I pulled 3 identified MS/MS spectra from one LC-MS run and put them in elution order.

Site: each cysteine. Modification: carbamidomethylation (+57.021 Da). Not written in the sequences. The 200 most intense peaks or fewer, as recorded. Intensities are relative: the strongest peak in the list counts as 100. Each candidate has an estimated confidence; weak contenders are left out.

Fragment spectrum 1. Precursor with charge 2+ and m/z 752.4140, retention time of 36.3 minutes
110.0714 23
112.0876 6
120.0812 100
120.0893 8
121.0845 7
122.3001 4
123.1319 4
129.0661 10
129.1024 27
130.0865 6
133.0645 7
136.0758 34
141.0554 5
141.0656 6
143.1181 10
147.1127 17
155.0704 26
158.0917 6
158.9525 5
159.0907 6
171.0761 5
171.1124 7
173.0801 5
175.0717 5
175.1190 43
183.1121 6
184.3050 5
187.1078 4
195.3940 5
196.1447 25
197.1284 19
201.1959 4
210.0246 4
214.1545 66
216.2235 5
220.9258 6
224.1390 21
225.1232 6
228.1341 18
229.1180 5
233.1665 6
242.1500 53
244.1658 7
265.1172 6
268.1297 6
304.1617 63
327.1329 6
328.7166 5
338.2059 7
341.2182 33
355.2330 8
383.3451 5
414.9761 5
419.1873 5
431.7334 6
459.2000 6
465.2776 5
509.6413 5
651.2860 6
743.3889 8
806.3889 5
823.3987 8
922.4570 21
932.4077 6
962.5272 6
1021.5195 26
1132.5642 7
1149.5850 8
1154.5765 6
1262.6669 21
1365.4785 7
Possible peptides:
1) QIIQVVQYLDER (confidence 99%)
PTMs: none
Elemental formula: C67H110N18O21
Calculated mass: 1502.8093 Da
Mass error: +2.8 ppm
Order taken from the database: Q1-I2, Q7-L9
What each peak is: 214.1545 a2; 304.1617 y2; 242.1500 b2; 175.1190 y1; 136.0758 Imm-Y; 341.2182 int IQV; 1021.5195 y8; 1262.6669 y10; 922.4570 y7; 224.1390 b2-18; 228.1341 int QV; 823.3987 y6; 1149.5850 y9; 355.2330 b3; 1132.5642 y9-17; 338.2059 b3-17; 112.0876 Imm-R-17; 158.0917 y1-17; 225.1232 b2-17; 229.1180 int LD; 419.1873 y3; 465.2776 b4-18

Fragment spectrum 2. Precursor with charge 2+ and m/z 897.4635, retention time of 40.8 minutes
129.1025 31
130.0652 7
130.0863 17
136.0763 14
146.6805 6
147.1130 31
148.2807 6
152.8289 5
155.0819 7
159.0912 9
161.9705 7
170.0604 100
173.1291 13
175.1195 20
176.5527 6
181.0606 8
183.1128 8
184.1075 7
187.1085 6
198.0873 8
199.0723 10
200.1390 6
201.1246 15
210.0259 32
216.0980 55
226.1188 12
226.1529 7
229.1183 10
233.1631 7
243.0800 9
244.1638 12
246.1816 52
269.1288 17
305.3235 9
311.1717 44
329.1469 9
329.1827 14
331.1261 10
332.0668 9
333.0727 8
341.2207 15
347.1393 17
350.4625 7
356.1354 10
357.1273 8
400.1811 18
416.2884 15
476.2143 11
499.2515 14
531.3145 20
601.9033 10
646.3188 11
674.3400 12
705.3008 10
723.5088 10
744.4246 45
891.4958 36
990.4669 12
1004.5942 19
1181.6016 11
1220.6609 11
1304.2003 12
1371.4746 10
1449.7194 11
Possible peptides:
1) LSQMNTDLFGGVDAVVK (confidence 99%)
PTMs: none
Elemental formula: C78H128N20O26S
Calculated mass: 1792.9029 Da
Mass error: +5.3 ppm
Order taken from the database: L1-S2, M4-N5, T6-L8, G10-V12, A14-V15
What each peak is: 246.1816 y2; 744.4246 y8; 311.1717 b3-18; 891.4958 y9; 129.1025 y1-18; 147.1130 y1; 531.3145 y5; 130.0863 y1-17; 347.1393 int SQM; 416.2884 y4; 201.1246 b2; 329.1827 b3; 173.1291 a2; 1220.6609 y12; 331.1261 int NTD; 329.1469 int GGVD; 183.1128 b2-18

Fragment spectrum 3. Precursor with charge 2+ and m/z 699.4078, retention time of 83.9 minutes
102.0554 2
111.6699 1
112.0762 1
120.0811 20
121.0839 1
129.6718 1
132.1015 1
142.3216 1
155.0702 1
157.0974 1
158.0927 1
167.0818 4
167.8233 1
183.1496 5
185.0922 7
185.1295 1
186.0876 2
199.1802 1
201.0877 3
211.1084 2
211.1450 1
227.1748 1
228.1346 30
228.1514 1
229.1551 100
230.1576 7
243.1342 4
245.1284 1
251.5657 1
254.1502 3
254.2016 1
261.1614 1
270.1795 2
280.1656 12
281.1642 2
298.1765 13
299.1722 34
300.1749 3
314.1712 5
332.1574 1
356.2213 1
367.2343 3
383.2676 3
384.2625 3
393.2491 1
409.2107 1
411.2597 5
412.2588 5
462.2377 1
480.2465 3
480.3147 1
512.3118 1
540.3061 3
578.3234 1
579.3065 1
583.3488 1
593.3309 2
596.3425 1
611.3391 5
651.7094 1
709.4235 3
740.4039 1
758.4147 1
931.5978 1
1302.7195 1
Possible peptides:
1) INALPSIIEAFPI (confidence 99%)
PTMs: none
Elemental formula: C67H108N14O18
Calculated mass: 1396.7966 Da
Mass error: +3.2 ppm
Order taken from the database: I1-N2, P5-S6, I8-F11
What each peak is: 229.1551 y2; 299.1722 b3; 228.1346 b2; 120.0811 Imm-F; 298.1765 int LPS; 280.1656 int LPS-18; 230.1576 y2 iso1; 185.0922 int PS; 611.3391 int PSIIEA; 314.1712 int IEA; 412.2588 b4; 411.2597 int LPSI; 167.0818 int PS-18; 243.1342 int IE; 300.1749 b3 iso1; 540.3061 int PSIIE; 709.4235 b7; 384.2625 a4; 201.0877 int EA; 186.0876 int NA; 102.0554 Imm-E; 211.1084 b2-17; 281.1642 b3-18; 596.3425 b6; 578.3234 b6-18; 199.1802 int II-28; 132.1015 y1; 227.1748 int II; 158.0927 int NA-28; 245.1284 int FP; 579.3065 b6-17; 185.1295 int AL; 211.1450 y2-18; 157.0974 int PS-28; 356.2213 int IIE; 121.0839 Imm-F iso1

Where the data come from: organism=Glycine max. Stem protein extract; anti-GFP magnetic bead co-IP; on-bead trypsin digestion; HLB cleanup; Easy-nLC 1000 C18 nano-LC, 150 min gradient; Q Exactive top-10 DDA, m/z 300–2000. The protease used was trypsin. Instrument = Q Exactive.